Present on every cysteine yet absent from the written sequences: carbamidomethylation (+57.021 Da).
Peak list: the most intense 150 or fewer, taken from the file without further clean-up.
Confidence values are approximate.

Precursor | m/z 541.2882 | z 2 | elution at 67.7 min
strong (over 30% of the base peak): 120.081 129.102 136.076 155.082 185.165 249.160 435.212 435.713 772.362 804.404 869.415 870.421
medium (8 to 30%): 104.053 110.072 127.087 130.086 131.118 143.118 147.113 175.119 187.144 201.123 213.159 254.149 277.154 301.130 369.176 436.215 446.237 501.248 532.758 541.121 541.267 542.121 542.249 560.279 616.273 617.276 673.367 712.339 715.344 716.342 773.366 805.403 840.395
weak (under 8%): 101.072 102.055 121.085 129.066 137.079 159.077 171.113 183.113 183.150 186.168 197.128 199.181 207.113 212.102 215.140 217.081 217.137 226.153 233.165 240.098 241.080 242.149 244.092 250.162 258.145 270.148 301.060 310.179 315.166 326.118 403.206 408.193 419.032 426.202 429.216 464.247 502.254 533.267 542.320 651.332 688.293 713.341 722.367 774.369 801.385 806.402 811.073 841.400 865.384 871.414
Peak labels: y(1) at 175.119; y(3) at 501.248; y(4) at 616.273; y(5) at 715.344; y(6) at 772.362; y(7) at 869.415; y(7)^2 at 435.212; b(2) at 213.159; y(7)-H2O^2 at 426.202; a(2) at 185.165; int. PG-CO at 127.087; int. PG at 155.082; int. VP at 197.128; int. VPG at 254.149; int. PGVD at 369.176; imm(Y) at 136.076; imm(Y) 13C at 137.079; a(2) 13C at 186.168; y(7)^2 13C at 435.713; y(7)^2 13C2 at 436.215; y(3) 13C at 502.254; y(4) 13C at 617.276; y(5) 13C at 716.342; y(6) 13C at 773.366; y(6) 13C2 at 774.369; y(7) 13C at 870.421
Possible sequences: {"IVPGVDYYR": "very high, 99%"}
Error: +1.3 ppm
Intensity explained: 55%
Bonds covered: 6 of 8
Measured neutral mass: 1080.562 Da

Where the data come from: Protease for the digest: trypsin. Acquisition details: instrument Q Exactive HF, fragmentation HCD.